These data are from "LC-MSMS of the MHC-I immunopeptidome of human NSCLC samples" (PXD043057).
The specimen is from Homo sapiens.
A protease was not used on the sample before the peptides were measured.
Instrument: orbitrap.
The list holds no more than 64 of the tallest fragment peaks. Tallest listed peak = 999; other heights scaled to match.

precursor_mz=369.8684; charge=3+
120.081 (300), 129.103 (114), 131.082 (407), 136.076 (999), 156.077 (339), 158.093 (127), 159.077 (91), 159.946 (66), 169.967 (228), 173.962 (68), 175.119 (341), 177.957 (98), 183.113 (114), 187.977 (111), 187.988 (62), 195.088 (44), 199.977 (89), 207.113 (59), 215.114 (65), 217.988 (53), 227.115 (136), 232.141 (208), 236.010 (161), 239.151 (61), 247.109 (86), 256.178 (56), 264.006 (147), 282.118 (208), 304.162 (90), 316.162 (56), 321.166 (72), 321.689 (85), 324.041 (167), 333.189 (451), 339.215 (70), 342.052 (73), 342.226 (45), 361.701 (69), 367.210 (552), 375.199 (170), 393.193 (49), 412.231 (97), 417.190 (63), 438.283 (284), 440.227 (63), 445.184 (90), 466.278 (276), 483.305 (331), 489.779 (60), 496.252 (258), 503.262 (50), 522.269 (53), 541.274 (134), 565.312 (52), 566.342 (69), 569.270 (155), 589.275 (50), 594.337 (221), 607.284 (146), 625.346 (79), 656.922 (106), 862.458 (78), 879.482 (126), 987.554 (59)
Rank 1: EVRVQYTGR, secure, 99%
Modified residues: none; Elemental formula: C47H78N16O15; Precursor error: +0.1 ppm; Taxon: Homo sapiens; Order not shown by the fragments: R3-Q5
Ion assignments:
131.082,internal TG-CO
136.076,Y immonium
158.093,y1-NH3
159.077,internal TG
175.119,y1
215.114,y2-NH3
232.141,y2
256.178,internal VR
316.162,y3-NH3
333.189,y3
367.210,b3-H2O
466.278,b4-H2O
483.305,internal VRVQ
489.779,y8 2+
496.252,y4
594.337,b5-H2O
607.284,y5-NH3
862.458,y7-NH3
879.482,y7